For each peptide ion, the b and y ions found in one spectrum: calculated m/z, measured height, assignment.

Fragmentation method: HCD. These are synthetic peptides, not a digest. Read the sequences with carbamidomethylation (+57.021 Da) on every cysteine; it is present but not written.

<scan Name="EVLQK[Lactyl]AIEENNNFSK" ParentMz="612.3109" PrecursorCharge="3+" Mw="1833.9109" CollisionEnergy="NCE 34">
<mz>147.113 229.118 234.145 335.692 342.202 371.211 381.213 470.261 495.256 609.299 670.377 723.342 741.414 852.385 854.498 981.427 983.541 1094.511 1165.548 1365.664</mz>
<h>14 26 32 15 7 3 27 19 24 26 35 48 48 64 6 100 2 29 10 4</h>
<label>"y1" "b2" "y2" "b5^2+" "b3" "b6^2+" "y3" "b4" "y4" "y5" "b5" "y6" "b6" "y7" "b7" "y8" "b8" "y9" "y10" "y11"</label>
</scan>

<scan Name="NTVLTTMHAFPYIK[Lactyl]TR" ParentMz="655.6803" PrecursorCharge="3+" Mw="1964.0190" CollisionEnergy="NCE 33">
<mz>175.119 216.098 315.166 476.283 602.827 718.871 825.937 849.483 996.551 1067.588 1204.647</mz>
<h>42 47 20 9 13 8 13 100 47 45 18</h>
<label>"y1" "b2" "b3" "y3" "y9^2+" "y11^2+" "y13^2+" "y6" "y7" "y8" "y9"</label>
</scan>

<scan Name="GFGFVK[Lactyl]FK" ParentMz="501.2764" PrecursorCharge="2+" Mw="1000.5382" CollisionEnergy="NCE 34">
<mz>147.113 205.097 262.119 294.181 370.721 409.187 494.297 593.366 740.434 797.456</mz>
<h>10 46 19 40 2 1 62 49 18 100</h>
<label>"y1" "b2" "b3" "y2" "y5^2+" "b4" "y3" "y4" "y5" "y6"</label>
</scan>

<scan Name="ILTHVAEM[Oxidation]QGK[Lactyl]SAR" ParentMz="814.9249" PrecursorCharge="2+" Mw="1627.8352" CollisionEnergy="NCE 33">
<mz>175.119 227.175 246.156 328.223 333.188 465.282 533.304 564.350 590.326 635.388 651.317 701.841 718.384 758.383 764.430 865.420 911.466 994.462 1065.499 1164.568 1301.627 1402.674</mz>
<h>9 18 5 4 8 33 4 36 14 9 34 30 14 6 6 18 4 24 100 48 14 8</h>
<label>"y1" "b2" "y2" "b3" "y3" "b4" "y4" "b5" "y5" "b6" "y11^2+" "y12^2+" "y6" "y13^2+" "b7" "y7" "b8" "y8" "y9" "y10" "y11" "y12"</label>
</scan>

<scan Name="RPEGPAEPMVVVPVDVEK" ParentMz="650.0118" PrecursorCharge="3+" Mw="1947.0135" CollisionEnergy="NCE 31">
<mz>147.113 254.161 269.143 276.155 295.163 304.661 343.690 369.182 375.224 383.204 393.224 417.709 440.225 483.229 490.251 532.763 537.278 582.298 589.319 606.339 608.315 631.832 686.372 706.379 737.358 783.416 785.440 834.410 884.509 901.461 965.451 983.577 1064.519 1114.618 1163.588 1211.670 1262.656</mz>
<h>12 6 4 5 2 4 22 18 9 10 5 46 7 16 10 22 1 5 11 3 14 1 100 12 71 1 36 1 42 1 53 18 20 3 9 2 2</h>
<label>"y1" "b2" "b5^2+" "y2" "y5^2+" "b6^2+" "y6^2+" "b7^2+" "y3" "b3" "y7^2+" "b8^2+" "b4" "b9^2+" "y4" "b10^2+" "b5" "b11^2+" "y5" "y11^2+" "b6" "b12^2+" "y6" "y13^2+" "b7" "y15^2+" "y7" "b8" "y8" "b17^2+" "b9" "y9" "b10" "y10" "b11" "y11" "b12"</label>
</scan>

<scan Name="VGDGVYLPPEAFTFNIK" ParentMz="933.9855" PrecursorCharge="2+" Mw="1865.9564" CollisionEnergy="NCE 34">
<mz>147.113 157.097 272.124 329.146 374.240 428.214 521.308 720.382 769.424 840.461 1066.557 1163.609 1276.694</mz>
<h>24 8 14 16 9 7 7 14 12 7 16 100 10</h>
<label>"y1" "b2" "b3" "b4" "y3" "b5" "y4" "y12^2+" "y6" "y7" "y9" "y10" "y11"</label>
</scan>

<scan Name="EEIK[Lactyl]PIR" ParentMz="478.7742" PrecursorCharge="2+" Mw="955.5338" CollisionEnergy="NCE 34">
<mz>175.119 259.092 288.203 293.190 349.732 385.256 585.372 698.456</mz>
<h>46 11 5 5 3 100 42 33</h>
<label>"y1" "b2" "y2" "y4^2+" "y5^2+" "y3" "y4" "y5"</label>
</scan>

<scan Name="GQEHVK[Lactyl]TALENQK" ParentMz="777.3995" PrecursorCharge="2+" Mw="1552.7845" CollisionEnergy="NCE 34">
<mz>147.113 186.087 275.171 389.214 452.189 462.233 518.257 551.257 620.338 702.378 751.373 803.426 852.421 923.458 1003.542 1036.542 1102.610 1165.585 1279.628</mz>
<h>47 35 22 58 92 18 39 100 37 23 74 84 29 67 88 52 56 44 31</h>
<label>"y1" "b2" "y2" "y3" "b4" "b8^2+" "y4" "b5" "y10^2+" "y6" "b6" "y7" "b7" "b8" "y8" "b9" "y9" "b10" "b11"</label>
</scan>